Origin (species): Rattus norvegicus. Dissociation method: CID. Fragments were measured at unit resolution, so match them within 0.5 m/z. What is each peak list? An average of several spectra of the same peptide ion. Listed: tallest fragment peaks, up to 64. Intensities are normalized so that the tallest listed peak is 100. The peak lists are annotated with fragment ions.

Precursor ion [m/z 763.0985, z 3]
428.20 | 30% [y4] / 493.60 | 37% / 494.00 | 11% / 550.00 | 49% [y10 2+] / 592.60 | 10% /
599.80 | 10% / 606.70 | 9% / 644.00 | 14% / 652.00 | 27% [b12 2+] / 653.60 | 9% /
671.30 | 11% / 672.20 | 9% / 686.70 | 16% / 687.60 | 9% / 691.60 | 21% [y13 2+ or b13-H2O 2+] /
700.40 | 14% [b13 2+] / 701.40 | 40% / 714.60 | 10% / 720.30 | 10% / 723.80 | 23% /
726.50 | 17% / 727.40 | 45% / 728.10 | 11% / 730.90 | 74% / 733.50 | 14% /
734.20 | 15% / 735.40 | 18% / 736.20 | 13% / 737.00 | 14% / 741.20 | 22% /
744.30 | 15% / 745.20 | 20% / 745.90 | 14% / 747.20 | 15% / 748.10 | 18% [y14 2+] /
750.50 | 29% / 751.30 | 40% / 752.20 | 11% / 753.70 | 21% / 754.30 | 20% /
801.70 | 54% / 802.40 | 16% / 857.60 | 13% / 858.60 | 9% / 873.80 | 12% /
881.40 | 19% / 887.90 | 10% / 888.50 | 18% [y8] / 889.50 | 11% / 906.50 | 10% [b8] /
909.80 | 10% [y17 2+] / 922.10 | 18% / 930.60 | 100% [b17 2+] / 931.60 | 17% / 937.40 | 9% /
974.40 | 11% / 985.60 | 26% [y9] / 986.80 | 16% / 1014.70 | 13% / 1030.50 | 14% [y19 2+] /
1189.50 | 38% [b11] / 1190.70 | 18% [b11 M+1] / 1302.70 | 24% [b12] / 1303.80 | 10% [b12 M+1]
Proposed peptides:
#1 VKLEGHELPADLPPHLIPPSK | confident
Chemical formula: C106H171N27O29; Theoretical neutral mass: 2286.2736 Da; Bonds covered: 8 of 20; Taxon: Rattus norvegicus; Stretches of unproven order: V1-K2, L3-E4, G5-E7, P9-D11, P14-I17, P18-K21